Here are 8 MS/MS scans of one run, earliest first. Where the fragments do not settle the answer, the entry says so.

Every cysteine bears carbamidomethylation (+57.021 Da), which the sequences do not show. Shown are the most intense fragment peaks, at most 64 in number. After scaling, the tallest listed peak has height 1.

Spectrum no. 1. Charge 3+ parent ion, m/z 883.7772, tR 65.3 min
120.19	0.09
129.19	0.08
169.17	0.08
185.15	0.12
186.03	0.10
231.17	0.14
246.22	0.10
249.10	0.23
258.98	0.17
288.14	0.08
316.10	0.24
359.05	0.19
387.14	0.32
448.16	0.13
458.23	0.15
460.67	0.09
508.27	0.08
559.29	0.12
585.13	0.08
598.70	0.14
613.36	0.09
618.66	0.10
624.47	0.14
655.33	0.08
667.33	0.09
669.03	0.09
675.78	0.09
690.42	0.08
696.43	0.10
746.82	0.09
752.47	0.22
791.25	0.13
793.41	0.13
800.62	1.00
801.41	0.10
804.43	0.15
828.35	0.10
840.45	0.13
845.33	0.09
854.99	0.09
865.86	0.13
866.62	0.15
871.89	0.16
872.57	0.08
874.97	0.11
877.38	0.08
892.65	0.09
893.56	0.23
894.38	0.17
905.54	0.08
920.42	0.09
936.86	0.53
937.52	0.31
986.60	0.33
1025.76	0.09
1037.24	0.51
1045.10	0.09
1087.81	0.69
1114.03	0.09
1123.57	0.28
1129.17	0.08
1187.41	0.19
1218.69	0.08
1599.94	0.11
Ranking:
* EFGAATTVSWPVGQGGKGN(deam)EGVTATVK 90%
Theoretical neutral mass: 2648.3082 Da
Matched intensity: 55%
Bonds covered: 12 of 26
Peaks accounted for:
120.19	0.09 [immonium F]
129.19	0.08 [y1-H2O]
169.17	0.08 [?]
185.15	0.12 [?]
186.03	0.10 [?]
231.17	0.14 [?]
246.22	0.10 [y2]
249.10	0.23 [a2]
258.98	0.17 [b2-H2O]
288.14	0.08 [?]
316.10	0.24 [b3-H2O]
359.05	0.19 [?]
387.14	0.32 [b4-H2O]
448.16	0.13 [a5]
458.23	0.15 [b5-H2O]
460.67	0.09 [?]
508.27	0.08 [?]
559.29	0.12 [b6-H2O]
585.13	0.08 [?]
598.70	0.14 [?]
613.36	0.09 [?]
618.66	0.10 [?]
624.47	0.14 [?]
655.33	0.08 [?]
667.33	0.09 [?]
669.03	0.09 [?]
675.78	0.09 [?]
690.42	0.08 [?]
696.43	0.10 [?]
746.82	0.09 [?]
752.47	0.22 [?]
791.25	0.13 [?]
793.41	0.13 [?]
800.62	1.00 [y17²⁺]
801.41	0.10 [?]
804.43	0.15 [y8]
828.35	0.10 [?]
840.45	0.13 [?]
845.33	0.09 [?]
854.99	0.09 [?]
865.86	0.13 [b18²⁺]
866.62	0.15 [?]
871.89	0.16 [?]
872.57	0.08 [?]
874.97	0.11 [?]
877.38	0.08 [?]
892.65	0.09 [?]
893.56	0.23 [y18²⁺]
894.38	0.17 [?]
905.54	0.08 [?]
920.42	0.09 [?]
936.86	0.53 [y19²⁺]
937.52	0.31 [?]
986.60	0.33 [y20²⁺]
1025.76	0.09 [?]
1037.24	0.51 [y21²⁺]
1045.10	0.09 [?]
1087.81	0.69 [y22²⁺]
1114.03	0.09 [?]
1123.57	0.28 [y23²⁺]
1129.17	0.08 [?]
1187.41	0.19 [y25²⁺]
1218.69	0.08 [y13]
1599.94	0.11 [y17]

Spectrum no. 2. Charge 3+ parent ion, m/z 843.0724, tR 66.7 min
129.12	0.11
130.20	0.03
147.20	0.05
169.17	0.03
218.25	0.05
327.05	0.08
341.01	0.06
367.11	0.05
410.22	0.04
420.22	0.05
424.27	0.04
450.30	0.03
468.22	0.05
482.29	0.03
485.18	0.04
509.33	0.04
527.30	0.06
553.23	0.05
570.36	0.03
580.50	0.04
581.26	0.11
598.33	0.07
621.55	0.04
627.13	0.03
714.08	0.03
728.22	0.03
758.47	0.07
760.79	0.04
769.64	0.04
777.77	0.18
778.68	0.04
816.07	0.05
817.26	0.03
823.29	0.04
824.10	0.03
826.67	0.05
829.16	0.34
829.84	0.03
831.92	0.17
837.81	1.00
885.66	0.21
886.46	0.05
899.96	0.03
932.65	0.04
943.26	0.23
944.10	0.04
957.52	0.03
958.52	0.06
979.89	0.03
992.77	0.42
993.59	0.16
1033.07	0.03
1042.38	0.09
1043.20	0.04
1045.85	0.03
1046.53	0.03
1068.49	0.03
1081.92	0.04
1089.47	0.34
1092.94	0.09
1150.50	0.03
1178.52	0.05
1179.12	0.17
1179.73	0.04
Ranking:
* (carb)-KGDTVVDTDEYIRDGATVEAMAK 60%
Peaks accounted for:
129.12	0.11 [y1-H2O]
130.20	0.03 [?]
147.20	0.05 [y1]
169.17	0.03 [?]
218.25	0.05 [y2]
327.05	0.08 [b3-NH3]
341.01	0.06 [?]
367.11	0.05 [?]
410.22	0.04 [?]
420.22	0.05 [y4]
424.27	0.04 [?]
450.30	0.03 [?]
468.22	0.05 [?]
482.29	0.03 [?]
485.18	0.04 [?]
509.33	0.04 [?]
527.30	0.06 [b5-NH3]
553.23	0.05 [?]
570.36	0.03 [?]
580.50	0.04 [?]
581.26	0.11 [?]
598.33	0.07 [?]
621.55	0.04 [?]
627.13	0.03 [?]
714.08	0.03 [?]
728.22	0.03 [?]
758.47	0.07 [b7]
760.79	0.04 [?]
769.64	0.04 [?]
777.77	0.18 [y14²⁺]
778.68	0.04 [?]
816.07	0.05 [?]
817.26	0.03 [?]
823.29	0.04 [?]
824.10	0.03 [?]
826.67	0.05 [?]
829.16	0.34 [?]
829.84	0.03 [?]
831.92	0.17 [?]
837.81	1.00 [?]
885.66	0.21 [y16²⁺]
886.46	0.05 [?]
899.96	0.03 [?]
932.65	0.04 [?]
943.26	0.23 [y17²⁺]
944.10	0.04 [?]
957.52	0.03 [b9-NH3]
958.52	0.06 [?]
979.89	0.03 [?]
992.77	0.42 [y18²⁺ or y10]
993.59	0.16 [?]
1033.07	0.03 [?]
1042.38	0.09 [y19²⁺]
1043.20	0.04 [?]
1045.85	0.03 [?]
1046.53	0.03 [?]
1068.49	0.03 [?]
1081.92	0.04 [?]
1089.47	0.34 [?]
1092.94	0.09 [y20²⁺]
1150.50	0.03 [?]
1178.52	0.05 [?]
1179.12	0.17 [?]
1179.73	0.04 [?]

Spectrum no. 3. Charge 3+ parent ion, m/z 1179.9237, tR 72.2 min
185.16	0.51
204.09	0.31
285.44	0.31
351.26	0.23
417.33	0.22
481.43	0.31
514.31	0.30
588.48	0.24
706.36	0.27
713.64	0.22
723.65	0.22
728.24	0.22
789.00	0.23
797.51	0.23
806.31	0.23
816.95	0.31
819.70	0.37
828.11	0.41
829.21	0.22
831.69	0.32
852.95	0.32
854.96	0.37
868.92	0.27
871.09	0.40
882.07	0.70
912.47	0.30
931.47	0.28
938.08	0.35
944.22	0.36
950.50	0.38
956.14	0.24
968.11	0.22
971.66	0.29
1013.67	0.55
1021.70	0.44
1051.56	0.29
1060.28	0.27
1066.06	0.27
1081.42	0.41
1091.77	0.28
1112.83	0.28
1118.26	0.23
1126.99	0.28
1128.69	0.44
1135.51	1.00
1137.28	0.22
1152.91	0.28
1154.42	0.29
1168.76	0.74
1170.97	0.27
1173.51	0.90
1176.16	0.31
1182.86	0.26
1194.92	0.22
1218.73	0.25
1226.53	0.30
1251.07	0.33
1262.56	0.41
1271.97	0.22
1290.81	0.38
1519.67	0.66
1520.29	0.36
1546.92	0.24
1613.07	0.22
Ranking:
* IALSDPEGSALHAYYSTGTLKAEGSSITEGIGQGR at M+1 85%
Theoretical neutral mass: 3535.7431 Da
Matched intensity: 19%
Bonds covered: 10 of 34
Peaks accounted for:
185.16	0.51 [b2]
204.09	0.31 [?]
285.44	0.31 [?]
351.26	0.23 [?]
417.33	0.22 [y4]
481.43	0.31 [?]
514.31	0.30 [?]
588.48	0.24 [?]
706.36	0.27 [?]
713.64	0.22 [b14²⁺]
723.65	0.22 [?]
728.24	0.22 [?]
789.00	0.23 [?]
797.51	0.23 [?]
806.31	0.23 [?]
816.95	0.31 [?]
819.70	0.37 [?]
828.11	0.41 [?]
829.21	0.22 [?]
831.69	0.32 [?]
852.95	0.32 [?]
854.96	0.37 [?]
868.92	0.27 [?]
871.09	0.40 [?]
882.07	0.70 [?]
912.47	0.30 [y9-H2O]
931.47	0.28 [y19²⁺]
938.08	0.35 [y28³⁺]
944.22	0.36 [?]
950.50	0.38 [?]
956.14	0.24 [?]
968.11	0.22 [b19²⁺]
971.66	0.29 [?]
1013.67	0.55 [?]
1021.70	0.44 [?]
1051.56	0.29 [y31³⁺]
1060.28	0.27 [?]
1066.06	0.27 [?]
1081.42	0.41 [?]
1091.77	0.28 [?]
1112.83	0.28 [?]
1118.26	0.23 [y33³⁺]
1126.99	0.28 [?]
1128.69	0.44 [?]
1135.51	1.00 [?]
1137.28	0.22 [?]
1152.91	0.28 [?]
1154.42	0.29 [?]
1168.76	0.74 [?]
1170.97	0.27 [?]
1173.51	0.90 [?]
1176.16	0.31 [?]
1182.86	0.26 [?]
1194.92	0.22 [?]
1218.73	0.25 [?]
1226.53	0.30 [?]
1251.07	0.33 [?]
1262.56	0.41 [b13]
1271.97	0.22 [?]
1290.81	0.38 [y13]
1519.67	0.66 [y30²⁺]
1520.29	0.36 [?]
1546.92	0.24 [?]
1613.07	0.22 [?]

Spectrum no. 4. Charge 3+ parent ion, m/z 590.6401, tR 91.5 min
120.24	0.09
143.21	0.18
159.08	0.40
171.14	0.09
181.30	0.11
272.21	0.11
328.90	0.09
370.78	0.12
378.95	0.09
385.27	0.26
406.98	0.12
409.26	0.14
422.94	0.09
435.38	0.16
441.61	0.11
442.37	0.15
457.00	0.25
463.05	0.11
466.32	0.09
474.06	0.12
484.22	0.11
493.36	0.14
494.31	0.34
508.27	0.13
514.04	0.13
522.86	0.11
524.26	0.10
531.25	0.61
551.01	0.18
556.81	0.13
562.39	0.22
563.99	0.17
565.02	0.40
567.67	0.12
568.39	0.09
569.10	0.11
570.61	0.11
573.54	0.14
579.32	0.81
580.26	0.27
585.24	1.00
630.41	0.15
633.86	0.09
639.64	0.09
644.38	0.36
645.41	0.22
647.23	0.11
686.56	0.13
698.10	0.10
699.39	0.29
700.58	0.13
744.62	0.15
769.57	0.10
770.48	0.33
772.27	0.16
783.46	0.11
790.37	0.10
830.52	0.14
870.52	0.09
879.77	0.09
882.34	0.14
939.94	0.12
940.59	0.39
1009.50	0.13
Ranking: unidentified

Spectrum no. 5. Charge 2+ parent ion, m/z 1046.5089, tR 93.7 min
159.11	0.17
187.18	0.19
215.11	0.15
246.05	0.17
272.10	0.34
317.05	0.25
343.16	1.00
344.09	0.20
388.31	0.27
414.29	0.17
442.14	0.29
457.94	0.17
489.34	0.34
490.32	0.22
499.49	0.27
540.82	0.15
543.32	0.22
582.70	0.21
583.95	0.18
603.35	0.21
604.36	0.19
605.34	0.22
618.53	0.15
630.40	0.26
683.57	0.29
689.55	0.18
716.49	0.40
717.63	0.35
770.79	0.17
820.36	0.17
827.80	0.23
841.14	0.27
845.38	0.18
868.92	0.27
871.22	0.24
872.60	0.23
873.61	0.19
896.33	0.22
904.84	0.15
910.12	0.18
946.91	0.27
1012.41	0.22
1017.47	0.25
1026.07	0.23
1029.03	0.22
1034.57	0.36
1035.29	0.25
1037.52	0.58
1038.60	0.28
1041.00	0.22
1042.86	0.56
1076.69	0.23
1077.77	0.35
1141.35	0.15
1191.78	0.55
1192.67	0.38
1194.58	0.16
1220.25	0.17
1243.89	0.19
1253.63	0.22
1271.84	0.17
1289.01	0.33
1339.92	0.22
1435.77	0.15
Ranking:
* DVGAVTDGWN(deam)GFGVLNTAAAR 90%
Theoretical neutral mass: 2091.0021 Da
Matched intensity: 40%
Bonds covered: 15 of 20
Peaks accounted for:
159.11	0.17 [immonium W]
187.18	0.19 [a2]
215.11	0.15 [b2]
246.05	0.17 [y2]
272.10	0.34 [b3]
317.05	0.25 [y3]
343.16	1.00 [b4]
344.09	0.20 [?]
388.31	0.27 [y4]
414.29	0.17 [a5]
442.14	0.29 [b5]
457.94	0.17 [?]
489.34	0.34 [y5]
490.32	0.22 [?]
499.49	0.27 [?]
540.82	0.15 [?]
543.32	0.22 [b6]
582.70	0.21 [?]
583.95	0.18 [?]
603.35	0.21 [y6]
604.36	0.19 [?]
605.34	0.22 [?]
618.53	0.15 [?]
630.40	0.26 [a7]
683.57	0.29 [?]
689.55	0.18 [y13²⁺]
716.49	0.40 [y7]
717.63	0.35 [?]
770.79	0.17 [?]
820.36	0.17 [?]
827.80	0.23 [?]
841.14	0.27 [?]
845.38	0.18 [?]
868.92	0.27 [?]
871.22	0.24 [?]
872.60	0.23 [y9]
873.61	0.19 [?]
896.33	0.22 [?]
904.84	0.15 [?]
910.12	0.18 [?]
946.91	0.27 [?]
1012.41	0.22 [?]
1017.47	0.25 [?]
1026.07	0.23 [?]
1029.03	0.22 [?]
1034.57	0.36 [?]
1035.29	0.25 [?]
1037.52	0.58 [p-H2O²⁺]
1038.60	0.28 [?]
1041.00	0.22 [?]
1042.86	0.56 [?]
1076.69	0.23 [y11]
1077.77	0.35 [?]
1141.35	0.15 [?]
1191.78	0.55 [y12]
1192.67	0.38 [y12 M+1]
1194.58	0.16 [?]
1220.25	0.17 [?]
1243.89	0.19 [?]
1253.63	0.22 [?]
1271.84	0.17 [?]
1289.01	0.33 [?]
1339.92	0.22 [?]
1435.77	0.15 [?]

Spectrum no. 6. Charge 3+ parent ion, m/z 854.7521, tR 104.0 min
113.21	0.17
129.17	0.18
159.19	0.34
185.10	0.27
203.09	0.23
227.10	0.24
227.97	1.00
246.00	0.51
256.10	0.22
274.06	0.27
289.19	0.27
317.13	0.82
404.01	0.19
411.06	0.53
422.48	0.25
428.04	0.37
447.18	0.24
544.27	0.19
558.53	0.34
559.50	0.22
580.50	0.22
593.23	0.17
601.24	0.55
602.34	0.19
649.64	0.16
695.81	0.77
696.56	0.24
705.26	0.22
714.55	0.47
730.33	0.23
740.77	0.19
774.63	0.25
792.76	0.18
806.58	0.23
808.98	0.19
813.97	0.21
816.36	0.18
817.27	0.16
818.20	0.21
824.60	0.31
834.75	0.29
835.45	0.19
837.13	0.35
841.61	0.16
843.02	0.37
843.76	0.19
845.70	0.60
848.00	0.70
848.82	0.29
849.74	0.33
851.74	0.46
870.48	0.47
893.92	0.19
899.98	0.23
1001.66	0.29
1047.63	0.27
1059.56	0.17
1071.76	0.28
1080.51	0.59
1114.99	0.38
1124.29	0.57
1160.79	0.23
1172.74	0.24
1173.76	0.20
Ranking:
* (carb)-SDASGTTNIFTTYLSSVSEPWKK 40%
Peaks accounted for:
113.21	0.17 [?]
129.17	0.18 [?]
159.19	0.34 [immonium W]
185.10	0.27 [?]
203.09	0.23 [?]
227.10	0.24 [?]
227.97	1.00 [?]
246.00	0.51 [b2]
256.10	0.22 [?]
274.06	0.27 [?]
289.19	0.27 [a3]
317.13	0.82 [b3]
404.01	0.19 [b4]
411.06	0.53 [?]
422.48	0.25 [?]
428.04	0.37 [?]
447.18	0.24 [?]
544.27	0.19 [b6-H2O]
558.53	0.34 [y4 or y14³⁺]
559.50	0.22 [?]
580.50	0.22 [?]
593.23	0.17 [?]
601.24	0.55 [?]
602.34	0.19 [?]
649.64	0.16 [?]
695.81	0.77 [?]
696.56	0.24 [?]
705.26	0.22 [?]
714.55	0.47 [?]
730.33	0.23 [?]
740.77	0.19 [?]
774.63	0.25 [y6]
792.76	0.18 [?]
806.58	0.23 [?]
808.98	0.19 [?]
813.97	0.21 [?]
816.36	0.18 [?]
817.27	0.16 [?]
818.20	0.21 [?]
824.60	0.31 [?]
834.75	0.29 [?]
835.45	0.19 [?]
837.13	0.35 [y14²⁺]
841.61	0.16 [?]
843.02	0.37 [?]
843.76	0.19 [?]
845.70	0.60 [b16²⁺]
848.00	0.70 [?]
848.82	0.29 [?]
849.74	0.33 [?]
851.74	0.46 [?]
870.48	0.47 [?]
893.92	0.19 [y15²⁺]
899.98	0.23 [?]
1001.66	0.29 [?]
1047.63	0.27 [y9]
1059.56	0.17 [?]
1071.76	0.28 [?]
1080.51	0.59 [y19²⁺]
1114.99	0.38 [?]
1124.29	0.57 [?]
1160.79	0.23 [y10]
1172.74	0.24 [?]
1173.76	0.20 [?]

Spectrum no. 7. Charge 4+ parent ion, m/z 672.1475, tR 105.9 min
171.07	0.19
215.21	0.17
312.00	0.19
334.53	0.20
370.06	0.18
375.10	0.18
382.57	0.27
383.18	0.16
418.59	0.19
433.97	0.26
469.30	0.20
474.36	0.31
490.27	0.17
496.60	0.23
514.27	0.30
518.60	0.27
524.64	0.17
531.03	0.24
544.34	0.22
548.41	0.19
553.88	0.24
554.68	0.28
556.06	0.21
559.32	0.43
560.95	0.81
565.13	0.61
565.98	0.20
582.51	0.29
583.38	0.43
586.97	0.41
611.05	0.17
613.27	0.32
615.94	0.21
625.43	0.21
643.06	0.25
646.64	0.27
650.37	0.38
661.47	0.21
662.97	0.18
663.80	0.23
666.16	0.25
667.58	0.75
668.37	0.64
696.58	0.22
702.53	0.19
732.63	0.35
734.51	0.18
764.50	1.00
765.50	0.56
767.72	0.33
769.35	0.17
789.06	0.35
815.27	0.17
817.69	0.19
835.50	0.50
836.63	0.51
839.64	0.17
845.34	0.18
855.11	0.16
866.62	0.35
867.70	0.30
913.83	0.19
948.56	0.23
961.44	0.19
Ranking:
* IALKEVLVIELEGLESLAPHEILR at M+1 90%
Theoretical neutral mass: 2683.5524 Da
Matched intensity: 22%
Bonds covered: 7 of 23
Peaks accounted for:
171.07	0.19 [?]
215.21	0.17 [?]
312.00	0.19 [?]
334.53	0.20 [?]
370.06	0.18 [?]
375.10	0.18 [?]
382.57	0.27 [?]
383.18	0.16 [?]
418.59	0.19 [?]
433.97	0.26 [b8²⁺]
469.30	0.20 [?]
474.36	0.31 [?]
490.27	0.17 [?]
496.60	0.23 [?]
514.27	0.30 [?]
518.60	0.27 [y9²⁺]
524.64	0.17 [?]
531.03	0.24 [?]
544.34	0.22 [?]
548.41	0.19 [?]
553.88	0.24 [?]
554.68	0.28 [?]
556.06	0.21 [?]
559.32	0.43 [?]
560.95	0.81 [?]
565.13	0.61 [?]
565.98	0.20 [?]
582.51	0.29 [?]
583.38	0.43 [?]
586.97	0.41 [?]
611.05	0.17 [?]
613.27	0.32 [?]
615.94	0.21 [?]
625.43	0.21 [?]
643.06	0.25 [?]
646.64	0.27 [?]
650.37	0.38 [?]
661.47	0.21 [?]
662.97	0.18 [?]
663.80	0.23 [?]
666.16	0.25 [?]
667.58	0.75 [?]
668.37	0.64 [?]
696.58	0.22 [?]
702.53	0.19 [?]
732.63	0.35 [y13²⁺]
734.51	0.18 [?]
764.50	1.00 [y6]
765.50	0.56 [y6 M+1]
767.72	0.33 [?]
769.35	0.17 [?]
789.06	0.35 [y14²⁺]
815.27	0.17 [?]
817.69	0.19 [?]
835.50	0.50 [y7]
836.63	0.51 [?]
839.64	0.17 [?]
845.34	0.18 [?]
855.11	0.16 [?]
866.62	0.35 [b8]
867.70	0.30 [?]
913.83	0.19 [?]
948.56	0.23 [y8]
961.44	0.19 [b18²⁺]

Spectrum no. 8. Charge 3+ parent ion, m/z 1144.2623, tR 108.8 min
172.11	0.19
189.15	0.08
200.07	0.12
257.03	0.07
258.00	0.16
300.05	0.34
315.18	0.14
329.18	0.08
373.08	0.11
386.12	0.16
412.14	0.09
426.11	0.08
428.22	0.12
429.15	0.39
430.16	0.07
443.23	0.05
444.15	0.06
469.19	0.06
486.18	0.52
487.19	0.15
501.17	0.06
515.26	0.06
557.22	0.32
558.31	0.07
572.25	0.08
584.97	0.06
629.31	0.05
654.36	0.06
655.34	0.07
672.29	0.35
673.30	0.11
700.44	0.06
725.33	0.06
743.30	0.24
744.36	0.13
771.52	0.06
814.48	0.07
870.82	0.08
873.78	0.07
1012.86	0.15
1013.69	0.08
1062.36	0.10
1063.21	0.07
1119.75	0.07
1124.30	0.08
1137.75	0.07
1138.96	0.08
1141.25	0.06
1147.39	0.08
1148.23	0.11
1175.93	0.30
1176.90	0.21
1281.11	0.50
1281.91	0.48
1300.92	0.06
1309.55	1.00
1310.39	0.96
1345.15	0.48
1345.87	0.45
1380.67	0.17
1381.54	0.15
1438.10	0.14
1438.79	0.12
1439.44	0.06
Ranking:
* (carb)-GAQEGADAAGPIGGIVGGAVGAATGTIGGILGVEDRPR 85%
Theoretical neutral mass: 3429.7601 Da
Matched intensity: 57%
Bonds covered: 15 of 37
Peaks accounted for:
172.11	0.19 [b2]
189.15	0.08 [?]
200.07	0.12 [?]
257.03	0.07 [?]
258.00	0.16 [?]
300.05	0.34 [b3]
315.18	0.14 [?]
329.18	0.08 [?]
373.08	0.11 [?]
386.12	0.16 [y6²⁺]
412.14	0.09 [b4-NH3]
426.11	0.08 [?]
428.22	0.12 [y3]
429.15	0.39 [b4]
430.16	0.07 [b4 M+1]
443.23	0.05 [?]
444.15	0.06 [?]
469.19	0.06 [b5-NH3]
486.18	0.52 [b5]
487.19	0.15 [b5 M+1]
501.17	0.06 [?]
515.26	0.06 [?]
557.22	0.32 [b6]
558.31	0.07 [b6 M+1]
572.25	0.08 [?]
584.97	0.06 [y11²⁺]
629.31	0.05 [?]
654.36	0.06 [?]
655.34	0.07 [?]
672.29	0.35 [y5 or b7]
673.30	0.11 [?]
700.44	0.06 [?]
725.33	0.06 [b8-H2O]
743.30	0.24 [b8]
744.36	0.13 [b8 M+1]
771.52	0.06 [?]
814.48	0.07 [b9]
870.82	0.08 [?]
873.78	0.07 [?]
1012.86	0.15 [y22²⁺]
1013.69	0.08 [?]
1062.36	0.10 [y23²⁺]
1063.21	0.07 [?]
1119.75	0.07 [?]
1124.30	0.08 [?]
1137.75	0.07 [?]
1138.96	0.08 [?]
1141.25	0.06 [?]
1147.39	0.08 [y25²⁺]
1148.23	0.11 [?]
1175.93	0.30 [y26²⁺]
1176.90	0.21 [?]
1281.11	0.50 [y28²⁺]
1281.91	0.48 [?]
1300.92	0.06 [?]
1309.55	1.00 [y29²⁺]
1310.39	0.96 [?]
1345.15	0.48 [y30²⁺]
1345.87	0.45 [?]
1380.67	0.17 [b33²⁺ or y31²⁺]
1381.54	0.15 [?]
1438.10	0.14 [y32²⁺]
1438.79	0.12 [?]
1439.44	0.06 [?]

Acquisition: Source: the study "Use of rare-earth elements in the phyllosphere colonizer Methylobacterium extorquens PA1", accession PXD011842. Organism: Methylorubrum extorquens PA1. Cells lysed in 8 M urea by sonication, reduced with TCEP, alkylated with iodoacetamide, trypsin-digested, C18-desalted; nanoLC on a 50 cm EASY-Spray C18 column, Orbitrap Fusion DDA top-speed with HCD and ion-trap MS2. Experimental condition: strain: PA1; material: bacterial cells; setting: in planta (Arabidopsis thaliana phyllosphere). Enzyme used for proteolysis: trypsin. Peptides were fragmented with HCD and the spectra were recorded on Orbitrap Fusion. MS2 resolution: low (0.5 m/z tolerance).